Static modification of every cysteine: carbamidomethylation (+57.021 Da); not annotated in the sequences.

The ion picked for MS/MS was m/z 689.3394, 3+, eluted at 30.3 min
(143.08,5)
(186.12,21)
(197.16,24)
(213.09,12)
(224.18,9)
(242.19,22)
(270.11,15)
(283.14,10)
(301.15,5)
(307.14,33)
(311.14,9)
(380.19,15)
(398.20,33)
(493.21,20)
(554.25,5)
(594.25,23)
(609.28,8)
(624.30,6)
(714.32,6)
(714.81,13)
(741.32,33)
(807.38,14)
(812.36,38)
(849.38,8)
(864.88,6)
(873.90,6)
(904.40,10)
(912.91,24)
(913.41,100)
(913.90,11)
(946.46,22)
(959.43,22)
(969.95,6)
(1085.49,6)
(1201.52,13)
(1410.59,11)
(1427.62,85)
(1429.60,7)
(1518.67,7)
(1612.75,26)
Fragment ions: int. GK 186.12, int. PD 213.09, b2-H2O 224.18, b2 242.19, int. PDG 270.11, int. DGK 301.15, y2 307.14, int. PDGK 398.20, y4 493.21, y5 594.25, int. PDGKPE 624.30, y12++ 714.32, y6 741.32, y7 812.36, y16-NH3++ 904.40, y16++ 912.91, y8 959.43, y10 1201.52, y12-NH3 1410.59, y12 1427.62, y14 1612.75
Candidate peptides:
1. KIPDGKPENQFAFTGECK (very strong)
Chemical formula: C91H140N24O29S; Precursor mass error: +1.2 ppm; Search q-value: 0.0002; Protein: Inorganic pyrophosphatase (SMACR_00229, A0A8S9A903); Taxon: Sordaria macrospora; Precursor neutral mass: 2064.996 Da; Stretches of unproven order: K1-I2, P3-D4, G5-K6, P7-E8, N9-Q10, G15-E16, C17-K18

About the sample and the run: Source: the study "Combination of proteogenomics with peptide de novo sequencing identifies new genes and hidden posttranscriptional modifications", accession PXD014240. Taxon: Sordaria macrospora. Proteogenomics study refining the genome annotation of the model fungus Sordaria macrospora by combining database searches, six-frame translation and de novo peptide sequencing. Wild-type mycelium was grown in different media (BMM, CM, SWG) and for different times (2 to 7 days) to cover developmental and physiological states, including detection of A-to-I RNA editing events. Enzyme: trypsin.